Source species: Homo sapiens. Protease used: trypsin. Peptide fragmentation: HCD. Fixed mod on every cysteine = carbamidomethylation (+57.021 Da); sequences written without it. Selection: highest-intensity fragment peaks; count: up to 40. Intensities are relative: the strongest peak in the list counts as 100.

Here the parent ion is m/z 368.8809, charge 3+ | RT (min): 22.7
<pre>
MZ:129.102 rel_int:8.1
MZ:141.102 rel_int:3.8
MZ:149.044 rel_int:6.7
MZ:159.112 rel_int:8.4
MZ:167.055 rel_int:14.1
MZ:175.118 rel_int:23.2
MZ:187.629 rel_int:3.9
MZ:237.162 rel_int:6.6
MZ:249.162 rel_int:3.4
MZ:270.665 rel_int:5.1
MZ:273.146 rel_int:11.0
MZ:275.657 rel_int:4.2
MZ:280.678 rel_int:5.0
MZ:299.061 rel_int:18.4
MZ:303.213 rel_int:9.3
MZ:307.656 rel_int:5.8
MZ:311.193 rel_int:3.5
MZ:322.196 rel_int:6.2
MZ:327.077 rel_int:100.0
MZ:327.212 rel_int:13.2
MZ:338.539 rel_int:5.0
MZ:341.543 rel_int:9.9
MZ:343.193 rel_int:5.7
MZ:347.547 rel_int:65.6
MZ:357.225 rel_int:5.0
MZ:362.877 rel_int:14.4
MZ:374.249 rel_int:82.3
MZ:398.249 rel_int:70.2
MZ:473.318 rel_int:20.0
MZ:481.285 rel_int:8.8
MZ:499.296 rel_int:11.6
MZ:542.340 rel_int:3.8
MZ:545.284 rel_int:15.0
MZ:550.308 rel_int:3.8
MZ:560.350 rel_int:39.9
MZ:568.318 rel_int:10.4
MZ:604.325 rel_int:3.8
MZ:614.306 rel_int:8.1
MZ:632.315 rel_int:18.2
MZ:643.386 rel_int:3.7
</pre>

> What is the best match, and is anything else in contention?
1) RVAAM(+15.99)SVAKR	very high

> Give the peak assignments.
y1 = 175.118 | y2 = 303.213 | y3 = 374.249 | y3++ = 187.629 | y4 = 473.318 | y4++ = 237.162 | y5 = 560.350 | y5++ = 280.678 | b3 = 327.212 | b4 = 398.249 | b5 = 545.284 | b5++ = 273.146 | b6 = 632.315 | y3-NH3 = 357.225 | y5-H2O = 542.340 | y6-CH4SO = 643.386 | b5-CH4SO = 481.285 | b6-CH4SO = 568.318 | b6-H2O = 614.306 | b6-H2O++ = 307.656 | a6 = 604.325 | p-CH4SO+++ = 347.547 | p-H2O+++ = 362.877